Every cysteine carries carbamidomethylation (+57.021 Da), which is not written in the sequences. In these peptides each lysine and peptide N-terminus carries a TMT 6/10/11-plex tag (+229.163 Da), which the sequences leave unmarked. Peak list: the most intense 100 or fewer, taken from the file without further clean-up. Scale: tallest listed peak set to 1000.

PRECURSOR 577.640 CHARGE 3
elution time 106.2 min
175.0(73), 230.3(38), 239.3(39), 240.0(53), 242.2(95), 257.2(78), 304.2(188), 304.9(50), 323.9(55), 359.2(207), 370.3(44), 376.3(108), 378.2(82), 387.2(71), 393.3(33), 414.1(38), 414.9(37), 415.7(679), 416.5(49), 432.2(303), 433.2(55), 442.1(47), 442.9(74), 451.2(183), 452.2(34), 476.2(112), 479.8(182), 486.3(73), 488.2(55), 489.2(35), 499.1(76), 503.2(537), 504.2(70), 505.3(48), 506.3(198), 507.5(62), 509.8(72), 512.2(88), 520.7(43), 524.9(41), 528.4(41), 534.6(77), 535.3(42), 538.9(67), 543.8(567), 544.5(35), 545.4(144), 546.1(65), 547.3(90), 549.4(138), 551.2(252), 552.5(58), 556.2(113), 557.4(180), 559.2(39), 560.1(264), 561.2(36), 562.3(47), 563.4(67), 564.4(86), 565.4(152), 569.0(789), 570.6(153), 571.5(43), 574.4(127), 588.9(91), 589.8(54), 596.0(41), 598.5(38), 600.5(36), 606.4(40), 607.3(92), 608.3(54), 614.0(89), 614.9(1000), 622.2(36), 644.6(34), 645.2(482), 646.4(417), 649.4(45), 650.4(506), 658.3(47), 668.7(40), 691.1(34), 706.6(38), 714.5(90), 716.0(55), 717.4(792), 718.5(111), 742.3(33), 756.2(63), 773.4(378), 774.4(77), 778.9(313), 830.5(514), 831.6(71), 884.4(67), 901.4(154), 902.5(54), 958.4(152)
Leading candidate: DMVAALQQAAAQER
Conf.: confident
Modifications: only the fixed ones
Formula: C69[13C]4H124N21[15N]O24S
Theoretical neutral mass: 1729.8984 Da
Matched intensity: 55%
Backbone bonds with an ion: 10 of 13
Residues the ladder does not order: D1-M2, V3-A5
Ions assigned: y1+ 175.0; y2+ 304.2; y3+ 432.2; y4+ 503.2; y5+ 574.4; y6+ 645.2; y7+ 773.4; y7++ 387.2; y8+ 901.4; y8++ 451.2; b2+ 476.2; b5+ 717.4; b5++ 359.2; b6+ 830.5; b6++ 415.7; b7+ 958.4; b7++ 479.8; b10++ 614.9; b11++ 650.4; b12++ 714.5; b13++ 778.9; y5-H2O+ 556.2; y7-H2O++ 378.2; a3+ 547.3; y3+ M+1 433.2; y4+ M+1 504.2; b5+ M+1 718.5; y7+ M+1 774.4; b6+ M+1 831.6; y8+ M+1 902.5

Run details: Taxonomy: Paratrimastix pyriformis. The sample: material: cells; tmt channels: differential centrifugation subcellular fractions (LOPIT). Proteins were subjected to digestion with trypsin. The instrument was Orbitrap Fusion, and the fragmentation method was CID. Expect fragment mass errors of up to 0.5 m/z.